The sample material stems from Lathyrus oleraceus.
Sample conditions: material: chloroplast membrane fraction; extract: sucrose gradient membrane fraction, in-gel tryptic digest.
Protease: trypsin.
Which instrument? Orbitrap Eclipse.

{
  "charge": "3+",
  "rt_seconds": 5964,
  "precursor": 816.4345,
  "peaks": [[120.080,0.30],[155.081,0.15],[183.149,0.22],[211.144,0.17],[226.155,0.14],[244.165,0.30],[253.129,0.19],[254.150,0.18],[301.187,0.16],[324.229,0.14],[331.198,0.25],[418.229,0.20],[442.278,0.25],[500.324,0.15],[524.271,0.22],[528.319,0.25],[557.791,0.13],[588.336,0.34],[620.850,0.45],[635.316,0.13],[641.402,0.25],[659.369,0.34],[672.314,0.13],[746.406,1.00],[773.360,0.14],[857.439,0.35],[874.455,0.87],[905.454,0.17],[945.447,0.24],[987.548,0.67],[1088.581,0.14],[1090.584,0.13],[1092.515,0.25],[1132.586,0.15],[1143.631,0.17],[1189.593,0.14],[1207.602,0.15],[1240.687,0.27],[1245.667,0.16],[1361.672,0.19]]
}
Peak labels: 120.08 F immonium | 155.08 internal-PG | 183.15 internal-PI-CO | 211.14 internal-PI | 226.16 y2-H2O+ | 244.17 y2+ | 254.15 internal-PGV | 324.23 internal-PII | 331.20 y3+ | 418.23 y4+ | 500.32 a5+ | 528.32 b5+ | 588.34 y6+ | 620.85 y13++ | 641.40 b6+ | 659.37 y7+ | 746.41 y8+ | 857.44 y9-NH3+ | 874.46 y9+ | 987.55 y10+ | 1143.63 y12+ | 1189.59 b12-H2O+ | 1207.60 b12+ | 1240.69 y13+ | 1361.67 b14+
ID: LGFPIIYGDGSSPGVLQSAGISSPK, 99%
Intensity explained: 75%
Backbone bonds with an ion: 13 of 24
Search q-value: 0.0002
Precursor neutral mass: 2446.282 Da
Residues whose order the peaks leave open: L1-I5, Y7-S12, G20-I21, P24-K25